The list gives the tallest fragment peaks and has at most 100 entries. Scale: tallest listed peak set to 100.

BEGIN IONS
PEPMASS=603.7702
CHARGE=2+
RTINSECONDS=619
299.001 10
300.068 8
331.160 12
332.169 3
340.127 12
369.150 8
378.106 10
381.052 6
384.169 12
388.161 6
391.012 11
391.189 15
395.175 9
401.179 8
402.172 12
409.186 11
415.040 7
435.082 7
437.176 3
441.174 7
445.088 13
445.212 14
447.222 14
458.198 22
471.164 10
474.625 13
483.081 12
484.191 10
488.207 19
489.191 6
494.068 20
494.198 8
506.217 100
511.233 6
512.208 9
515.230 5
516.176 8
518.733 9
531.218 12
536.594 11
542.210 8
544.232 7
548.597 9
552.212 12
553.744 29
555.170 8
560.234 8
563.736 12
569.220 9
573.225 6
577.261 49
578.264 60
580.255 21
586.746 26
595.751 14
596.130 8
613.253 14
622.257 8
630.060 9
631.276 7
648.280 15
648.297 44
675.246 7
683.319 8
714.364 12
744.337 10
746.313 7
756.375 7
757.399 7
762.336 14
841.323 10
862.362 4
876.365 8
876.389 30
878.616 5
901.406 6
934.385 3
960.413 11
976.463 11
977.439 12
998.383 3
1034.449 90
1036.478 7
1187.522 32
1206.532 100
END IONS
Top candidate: TAGTNNAAN(deam)TDR
ID confidence: 0.95
PTMs: deamidation on N9 | Elemental formula: C45H75N17O22 | Backbone bonds with an ion: 8 of 11 | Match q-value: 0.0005 | From protein: TonB-dependent outer membrane channel HutA (hutA, A0A0H3CA06) | Residues: 232-243 | Neutral mass: 1205.526 Da | Residues the ladder does not order: T1-A2, T10-R12
What each peak is:
391.189	y3 +TDR
506.217	y4 +N(deam)
577.261	y5 +A
648.297	y6 +A
762.336	y7 +N
876.389	y8 +N
977.439	y9 +T
1034.449	y10 +G
331.160	b4
445.212	b5 +N
488.207	y4-H2O
489.191	y4-NH3
560.234	y5-NH3
631.276	y6-NH3
744.337	y7-H2O
960.413	y9-NH3
544.232	y11-H2O^2+
542.210	b6-NH3
613.253	b7-NH3
683.319	b8-H2O
1206.532	prec
401.179	internal TNNA

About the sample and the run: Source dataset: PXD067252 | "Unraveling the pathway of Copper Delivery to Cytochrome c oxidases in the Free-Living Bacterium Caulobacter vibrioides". Material from Caulobacter vibrioides NA1000 was analysed. Experimental condition: strain: NA1000; material: whole cells. Protease used: trypsin. Run on timsTOF Pro.